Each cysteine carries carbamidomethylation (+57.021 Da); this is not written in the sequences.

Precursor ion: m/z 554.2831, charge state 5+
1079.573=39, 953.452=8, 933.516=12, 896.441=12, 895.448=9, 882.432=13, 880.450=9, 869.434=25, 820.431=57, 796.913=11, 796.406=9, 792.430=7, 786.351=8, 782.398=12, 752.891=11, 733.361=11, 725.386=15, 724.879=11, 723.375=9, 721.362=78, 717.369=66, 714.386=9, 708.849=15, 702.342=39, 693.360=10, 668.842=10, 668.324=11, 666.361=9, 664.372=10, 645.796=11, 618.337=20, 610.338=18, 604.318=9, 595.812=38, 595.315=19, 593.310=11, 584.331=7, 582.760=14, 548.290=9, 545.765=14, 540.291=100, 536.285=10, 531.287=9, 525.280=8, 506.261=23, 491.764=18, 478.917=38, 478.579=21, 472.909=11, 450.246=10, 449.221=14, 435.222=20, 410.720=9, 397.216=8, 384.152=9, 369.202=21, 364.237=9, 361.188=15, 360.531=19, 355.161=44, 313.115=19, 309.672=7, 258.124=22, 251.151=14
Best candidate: LHLGDGQVIDQSAPEQPLSYLHGHR
Posterior probability: 99%
Not ruled out: n/a
Elemental formula: C121H187N37O38
Mass error: -1.7 ppm
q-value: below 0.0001
Order not shown by the fragments: L1-H2, G4-D5, D10-Q11, Y20-L21, G23-R25
Fragment annotation: 251.151 is b2 | 355.161 is int. PEQ | 360.531 is y9^3 | 361.188 is b7^2 | 364.237 is b3 | 369.202 is y3 | 410.720 is b8^2 | 435.222 is y7^2 | 478.579 is y12^3 | 491.764 is y8^2 | 506.261 is y4 | 531.287 is y9-H2O^2 | 536.285 is b5 | 540.291 is y9^2 | 593.310 is b6 | 595.315 is y10-H2O^2 | 595.812 is y10-NH3^2 | 604.318 is y10^2 | 668.842 is y11^2 | 708.849 is y12-NH3^2 | 717.369 is y12^2 | 721.362 is b7 | 752.891 is y13^2 | 782.398 is y6 | 796.406 is y14^2 | 796.913 is y14^2 iso1 | 820.431 is b8 | 869.434 is y7 | 933.516 is b9 | 1079.573 is y9

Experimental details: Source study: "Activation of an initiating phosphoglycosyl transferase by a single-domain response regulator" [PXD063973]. This sample is of Myxococcus xanthus DK 1622 origin. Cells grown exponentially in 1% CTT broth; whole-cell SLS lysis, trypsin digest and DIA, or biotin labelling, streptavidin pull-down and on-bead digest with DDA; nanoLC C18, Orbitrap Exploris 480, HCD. Proteins were cut into peptides with trypsin. Peptides were fragmented with HCD and the spectra were recorded on Orbitrap Exploris 480.